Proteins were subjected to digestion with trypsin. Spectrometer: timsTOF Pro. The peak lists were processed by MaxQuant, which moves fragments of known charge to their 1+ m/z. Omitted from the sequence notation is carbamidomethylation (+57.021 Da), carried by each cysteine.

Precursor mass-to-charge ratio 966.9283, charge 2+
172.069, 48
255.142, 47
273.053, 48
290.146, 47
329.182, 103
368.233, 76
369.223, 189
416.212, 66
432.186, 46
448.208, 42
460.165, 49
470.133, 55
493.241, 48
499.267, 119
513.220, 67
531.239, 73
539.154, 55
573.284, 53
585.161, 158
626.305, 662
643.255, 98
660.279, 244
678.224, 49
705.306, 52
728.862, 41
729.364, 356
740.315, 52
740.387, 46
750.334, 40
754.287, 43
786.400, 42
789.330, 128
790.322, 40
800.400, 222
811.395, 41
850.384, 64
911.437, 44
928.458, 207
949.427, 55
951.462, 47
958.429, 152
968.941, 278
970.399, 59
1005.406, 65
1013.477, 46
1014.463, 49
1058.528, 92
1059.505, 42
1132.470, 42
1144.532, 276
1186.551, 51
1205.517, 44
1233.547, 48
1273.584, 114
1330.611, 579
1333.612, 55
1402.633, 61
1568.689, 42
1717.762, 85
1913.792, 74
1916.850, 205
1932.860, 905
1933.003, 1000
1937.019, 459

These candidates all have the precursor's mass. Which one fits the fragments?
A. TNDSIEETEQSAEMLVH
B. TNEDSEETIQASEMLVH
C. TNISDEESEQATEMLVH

Option: C; peptide: TNISDEESEQATEMLVH.

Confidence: secure
What each peak is: {"255.142": "y2", "329.182": "b3", "368.233": "y3", "416.212": "b4", "499.267": "y4", "513.220": "b5-H2O", "531.239": "b5", "643.255": "b6-NH3", "660.279": "b6", "729.364": "y6", "750.334": "y13-H2O++", "789.330": "b7", "800.400": "y7", "850.384": "y15-H2O++", "911.437": "y8-NH3", "928.458": "y8", "958.429": "p-NH3++", "1005.406": "b9", "1144.532": "y10", "1273.584": "y11", "1402.633": "y12", "1717.762": "y15", "1932.860": "p"}